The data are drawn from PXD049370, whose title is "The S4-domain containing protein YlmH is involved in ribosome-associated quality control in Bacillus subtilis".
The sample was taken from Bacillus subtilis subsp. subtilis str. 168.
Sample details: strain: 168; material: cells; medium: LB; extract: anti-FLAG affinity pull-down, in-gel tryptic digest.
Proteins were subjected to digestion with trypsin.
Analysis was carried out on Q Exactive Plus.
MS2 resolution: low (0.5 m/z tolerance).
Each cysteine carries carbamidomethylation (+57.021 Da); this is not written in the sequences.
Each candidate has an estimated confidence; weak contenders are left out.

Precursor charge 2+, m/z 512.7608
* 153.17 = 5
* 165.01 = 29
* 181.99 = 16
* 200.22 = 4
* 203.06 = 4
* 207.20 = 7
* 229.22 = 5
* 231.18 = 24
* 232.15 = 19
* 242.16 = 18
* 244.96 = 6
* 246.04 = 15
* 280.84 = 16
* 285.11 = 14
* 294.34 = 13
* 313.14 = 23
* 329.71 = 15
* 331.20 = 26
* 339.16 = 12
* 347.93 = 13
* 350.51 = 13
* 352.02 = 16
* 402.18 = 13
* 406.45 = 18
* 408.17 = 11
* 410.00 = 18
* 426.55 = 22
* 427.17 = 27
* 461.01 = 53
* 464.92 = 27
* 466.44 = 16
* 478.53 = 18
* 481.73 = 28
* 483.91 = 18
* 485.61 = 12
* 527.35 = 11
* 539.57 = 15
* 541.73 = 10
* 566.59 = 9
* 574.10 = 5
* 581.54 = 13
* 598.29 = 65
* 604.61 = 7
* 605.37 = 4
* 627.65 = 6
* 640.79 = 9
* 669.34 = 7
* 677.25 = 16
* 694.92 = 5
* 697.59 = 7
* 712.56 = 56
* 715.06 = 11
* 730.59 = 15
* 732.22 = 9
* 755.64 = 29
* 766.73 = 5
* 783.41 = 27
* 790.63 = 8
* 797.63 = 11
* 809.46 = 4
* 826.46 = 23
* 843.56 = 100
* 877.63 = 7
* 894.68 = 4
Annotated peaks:
181.99 → y1
313.14 → y2
427.17 → y3
669.34 → y5
783.41 → y6
242.16 → b2
598.29 → b5
712.56 → b6
843.56 → b7
339.16 → b3-17
826.46 → b7-17
Call: IKNEINMY
Conf.: 0.99
Alternative assignments: none
Modified residues: none
Elemental formula: C45H73N11O14S
Error: +1.1 ppm
Share of listed intensity explained: 34%
Bond coverage: 5 of 7
Protein: DNA integrity scanning protein DisA (disA, P37573)
Location: 204-211
Precursor neutral mass: 1023.507 Da
Termini: one end was not made by the enzyme
Order taken from the database: I1-K2, E4-I5